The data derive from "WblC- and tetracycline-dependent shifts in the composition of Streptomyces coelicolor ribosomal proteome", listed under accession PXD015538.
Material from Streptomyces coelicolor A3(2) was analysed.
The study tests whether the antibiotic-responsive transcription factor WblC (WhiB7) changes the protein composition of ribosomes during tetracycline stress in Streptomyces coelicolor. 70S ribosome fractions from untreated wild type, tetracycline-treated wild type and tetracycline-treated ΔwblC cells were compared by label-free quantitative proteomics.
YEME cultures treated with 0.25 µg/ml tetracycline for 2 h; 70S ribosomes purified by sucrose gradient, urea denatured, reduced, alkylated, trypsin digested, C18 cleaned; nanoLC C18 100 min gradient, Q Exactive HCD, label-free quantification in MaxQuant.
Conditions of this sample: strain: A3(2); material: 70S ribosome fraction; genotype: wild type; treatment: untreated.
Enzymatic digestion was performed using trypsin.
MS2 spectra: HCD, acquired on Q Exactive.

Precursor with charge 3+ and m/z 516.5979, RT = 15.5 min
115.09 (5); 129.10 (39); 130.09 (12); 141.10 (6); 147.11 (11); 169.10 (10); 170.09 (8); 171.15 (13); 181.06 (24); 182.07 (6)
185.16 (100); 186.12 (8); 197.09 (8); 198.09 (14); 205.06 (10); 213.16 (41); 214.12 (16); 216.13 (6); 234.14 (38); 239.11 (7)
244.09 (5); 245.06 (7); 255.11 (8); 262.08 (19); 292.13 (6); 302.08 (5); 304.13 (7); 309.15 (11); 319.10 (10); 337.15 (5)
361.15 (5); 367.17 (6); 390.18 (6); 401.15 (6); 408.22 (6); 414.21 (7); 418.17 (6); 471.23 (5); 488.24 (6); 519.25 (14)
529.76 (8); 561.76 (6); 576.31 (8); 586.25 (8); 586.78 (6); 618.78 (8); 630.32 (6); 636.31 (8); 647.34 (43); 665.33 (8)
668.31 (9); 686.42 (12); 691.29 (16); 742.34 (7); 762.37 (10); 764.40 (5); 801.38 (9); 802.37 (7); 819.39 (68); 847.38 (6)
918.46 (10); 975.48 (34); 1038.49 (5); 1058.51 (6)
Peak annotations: 147.11 -> y1 +K, 234.14 -> y2 +S, 576.31 -> y5 +ARD, 647.34 -> y6 +A, 762.37 -> y7 +D, 819.39 -> y8 +G, 918.46 -> y9 +V, 975.48 -> y10 +G, 488.24 -> y10²⁺, 561.76 -> y11²⁺ +M[Oxidation], 618.78 -> y12²⁺ +N, 668.31 -> y13²⁺ +V, 213.16 -> b2 +IV, 630.32 -> b6, 129.10 -> y1-H2O, 130.09 -> y1-NH3, 216.13 -> y2-H2O, 801.38 -> y8-H2O, 802.37 -> y8-NH3, 1058.51 -> y11-CH4SO, 529.76 -> y11-CH4SO²⁺, 586.78 -> y12-CH4SO²⁺, 636.31 -> y13-CH4SO²⁺, 185.16 -> a2, 186.12 -> VN-CO internal, 205.06 -> M[Oxidation]G internal, 214.12 -> VN internal, 244.09 -> GDA internal, 262.08 -> NM[Oxidation] internal, 304.13 -> M[Oxidation]GV internal, 319.10 -> NM[Oxidation]G internal, 361.15 -> VNM[Oxidation] internal, 414.21 -> DAAR internal, 418.17 -> VNM[Oxidation]G internal
Assignment: IVVNM[Oxidation]GVGDAARDSK - confident
PTMs: oxidation on M5
Molecular formula: C63H110N20O23S
Calculated mass: 1546.7773 Da
Precursor error: -3.5 ppm
Matched intensity: 70%
Backbone bonds with an ion: 11 of 14
Protein match: Large ribosomal subunit protein uL5 (rplE, Q9L0C8)
Precursor neutral mass: 1546.772 Da